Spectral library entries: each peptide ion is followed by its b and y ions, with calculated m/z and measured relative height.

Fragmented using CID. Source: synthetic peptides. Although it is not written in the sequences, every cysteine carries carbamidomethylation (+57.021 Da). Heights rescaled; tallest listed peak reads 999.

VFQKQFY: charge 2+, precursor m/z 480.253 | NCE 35
peak_mz=182.081 int=260 annotation=y1+
peak_mz=247.144 int=350 annotation=b2+
peak_mz=329.150 int=140 annotation=y2+
peak_mz=357.184 int=60 annotation=y5++
peak_mz=375.203 int=230 annotation=b3+
peak_mz=389.716 int=100 annotation=b6++
peak_mz=430.719 int=260 annotation=y6++
peak_mz=457.208 int=140 annotation=y3+
peak_mz=503.298 int=30 annotation=b4+
peak_mz=585.303 int=260 annotation=y4+
peak_mz=631.356 int=120 annotation=b5+
peak_mz=713.362 int=999 annotation=y5+
peak_mz=778.425 int=539 annotation=b6+
peak_mz=860.430 int=80 annotation=y6+

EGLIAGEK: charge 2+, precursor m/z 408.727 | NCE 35
peak_mz=147.113 int=90 annotation=y1+
peak_mz=187.071 int=350 annotation=b2+
peak_mz=300.155 int=290 annotation=b3+
peak_mz=315.695 int=290 annotation=y6++
peak_mz=344.205 int=20 annotation=y7++
peak_mz=517.298 int=999 annotation=y5+
peak_mz=630.382 int=929 annotation=y6+
peak_mz=670.341 int=100 annotation=b7+
peak_mz=687.404 int=30 annotation=y7+

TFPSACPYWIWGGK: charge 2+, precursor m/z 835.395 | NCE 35
peak_mz=447.235 int=10 annotation=y4+
peak_mz=560.319 int=10 annotation=y5+
peak_mz=619.295 int=10 annotation=y10++
peak_mz=664.276 int=20 annotation=b6+
peak_mz=711.337 int=999 annotation=y12++
peak_mz=1006.515 int=60 annotation=y8+
peak_mz=1166.545 int=60 annotation=y9+
peak_mz=1223.555 int=10 annotation=b10+
peak_mz=1237.582 int=10 annotation=y10+
peak_mz=1421.667 int=40 annotation=y12+

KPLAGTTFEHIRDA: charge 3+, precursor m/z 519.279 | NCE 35
peak_mz=226.155 int=20 annotation=b2+
peak_mz=306.167 int=80 annotation=y5++
peak_mz=361.183 int=80 annotation=y3+
peak_mz=370.688 int=20 annotation=y6++
peak_mz=410.276 int=30 annotation=b4+
peak_mz=444.222 int=50 annotation=y7++
peak_mz=467.298 int=10 annotation=b5+
peak_mz=473.256 int=20 annotation=b9++
peak_mz=474.267 int=100 annotation=y4+
peak_mz=494.746 int=20 annotation=y8++
peak_mz=541.785 int=40 annotation=b10++
peak_mz=573.781 int=90 annotation=y10++
peak_mz=598.327 int=20 annotation=b11++
peak_mz=609.299 int=120 annotation=y11++
peak_mz=611.326 int=110 annotation=y5+
peak_mz=665.841 int=220 annotation=y12++
peak_mz=669.393 int=60 annotation=b7+
peak_mz=676.378 int=10 annotation=b12++
peak_mz=714.367 int=999 annotation=y13++
peak_mz=740.369 int=50 annotation=y6+
peak_mz=816.461 int=20 annotation=b8+
peak_mz=887.437 int=20 annotation=y7+
peak_mz=945.504 int=20 annotation=b9+
peak_mz=988.485 int=20 annotation=y8+
peak_mz=1146.554 int=10 annotation=y10+
peak_mz=1217.591 int=10 annotation=y11+